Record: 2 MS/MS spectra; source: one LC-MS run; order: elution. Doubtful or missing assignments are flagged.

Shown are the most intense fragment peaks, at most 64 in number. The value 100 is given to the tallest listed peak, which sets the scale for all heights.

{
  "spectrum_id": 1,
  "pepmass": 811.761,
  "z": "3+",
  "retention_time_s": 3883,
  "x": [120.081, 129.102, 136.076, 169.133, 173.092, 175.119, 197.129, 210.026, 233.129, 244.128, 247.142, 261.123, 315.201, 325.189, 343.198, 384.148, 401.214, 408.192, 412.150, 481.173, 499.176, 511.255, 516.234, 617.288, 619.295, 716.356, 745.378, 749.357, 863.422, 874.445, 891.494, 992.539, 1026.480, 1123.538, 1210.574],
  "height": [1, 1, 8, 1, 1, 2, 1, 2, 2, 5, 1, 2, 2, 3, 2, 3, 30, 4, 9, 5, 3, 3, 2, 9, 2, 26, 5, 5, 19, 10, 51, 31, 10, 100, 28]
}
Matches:
1) TAAVFVEPVQGEGGVTPSTQAFLK	60%
Interpreted peaks: 891.494: y8; 992.539: y9; 173.092: b2; 244.128: b3; 343.198: b4; 129.102: y1-H2O; 325.189: b4-H2O; 315.201: a4; 511.255: int PVQGE; 120.081: F immonium

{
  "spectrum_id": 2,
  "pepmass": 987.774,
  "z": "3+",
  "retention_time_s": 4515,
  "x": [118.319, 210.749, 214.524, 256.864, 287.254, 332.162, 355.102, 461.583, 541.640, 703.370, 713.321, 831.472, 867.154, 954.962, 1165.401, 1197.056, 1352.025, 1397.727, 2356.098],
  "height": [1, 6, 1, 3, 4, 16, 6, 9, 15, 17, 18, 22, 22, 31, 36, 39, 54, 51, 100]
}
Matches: no confident match

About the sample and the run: The material is from Chlamydomonas reinhardtii. Peptides were generated by digestion with trypsin. What were the spectra measured on? Q Exactive HF.